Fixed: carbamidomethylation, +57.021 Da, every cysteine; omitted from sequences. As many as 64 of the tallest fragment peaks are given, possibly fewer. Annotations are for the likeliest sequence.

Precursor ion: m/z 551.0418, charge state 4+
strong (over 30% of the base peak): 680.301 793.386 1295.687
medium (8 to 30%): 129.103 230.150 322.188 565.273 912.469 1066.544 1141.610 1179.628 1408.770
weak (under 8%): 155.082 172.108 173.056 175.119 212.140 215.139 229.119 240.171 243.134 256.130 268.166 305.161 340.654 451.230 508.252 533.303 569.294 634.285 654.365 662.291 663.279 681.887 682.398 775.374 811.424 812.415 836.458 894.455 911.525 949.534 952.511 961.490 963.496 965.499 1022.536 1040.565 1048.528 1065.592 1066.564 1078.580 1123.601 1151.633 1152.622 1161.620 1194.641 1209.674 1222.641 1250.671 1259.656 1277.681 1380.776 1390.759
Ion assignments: y1 = 175.119 | y2 = 322.188 | y3 = 451.230 | y4 = 508.252 | y5 = 565.273 | y6 = 680.301 | y6^2 = 340.654 | y7 = 793.386 | y9 = 963.496 | b2 = 230.150 | b8 = 911.525 | b9 = 1040.565 | b10 = 1141.610 | b12 = 1295.687 | b13 = 1408.770 | y2-NH3 = 305.161 | y6-H2O = 662.291 | y6-NH3 = 663.279 | y7-H2O = 775.374 | b2-H2O = 212.140 | b10-H2O = 1123.601 | b12-H2O = 1277.681 | b13-H2O = 1390.759 | a13 = 1380.776 | internal PG = 155.082 | internal N[Deamidated]G = 173.056 | internal EI-CO = 215.139 | internal VE = 229.119 | internal EI = 243.134 | internal TPG = 256.130 | internal PGI = 268.166 | internal PDKVE = 569.294
Ranking:
- TKPDKVEIETPGILN[Deamidated]GGEFR (confidence 0.98)
Mods: deamidation on N15
Formula: C97H157N25O33
Calculated monoisotopic mass: 2200.1376 Da
Precursor mass error: +0.2 ppm
Protein match: Uncharacterized protein LOC113496986 isoform X1 (LOC113496986, A0A7E5VV43)
Protein positions: 69-88
Organism: Trichoplusia ni
Observed mass: 2200.138 Da
Order not fixed by the main ion series: T1-K2, P3-I8

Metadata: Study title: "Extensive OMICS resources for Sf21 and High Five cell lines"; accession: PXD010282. Species listed for the study: Spodoptera frugiperda and Trichoplusia ni. Protein cleavage by trypsin. Fragment m/z values are singly charged equivalents where a charge could be assigned, and as recorded otherwise.